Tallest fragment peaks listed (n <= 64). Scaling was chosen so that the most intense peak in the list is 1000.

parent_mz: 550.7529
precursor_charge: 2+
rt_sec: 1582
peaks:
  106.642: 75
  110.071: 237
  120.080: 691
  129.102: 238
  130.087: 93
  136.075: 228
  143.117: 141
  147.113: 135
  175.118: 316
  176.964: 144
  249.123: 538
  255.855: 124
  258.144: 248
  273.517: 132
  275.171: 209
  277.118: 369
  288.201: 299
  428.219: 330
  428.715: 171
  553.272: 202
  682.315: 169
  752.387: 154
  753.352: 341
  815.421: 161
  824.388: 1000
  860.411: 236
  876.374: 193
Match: FEAAEQSYR
Chance of being right: 99%
Calculated monoisotopic mass: 1099.4934 Da | Intensity explained: 54% | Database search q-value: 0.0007 | Neutral mass: 1099.491 Da
Assigned peaks: 120.080 is imm F, 136.075 is imm Y, 175.118 is y1, 249.123 is a2, 277.118 is b2, 553.272 is y4, 682.315 is y5, 753.352 is y6, 824.388 is y7

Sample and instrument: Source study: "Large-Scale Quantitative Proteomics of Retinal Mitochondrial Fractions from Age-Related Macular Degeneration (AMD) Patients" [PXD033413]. The analysed material came from Homo sapiens. The sample: material: retinal pigment epithelium, organelle-enriched fraction; clinical group: no AMD (Minnesota Grading System stage 1). The proteins underwent trypsin digestion. The data come from Orbitrap Fusion Lumos.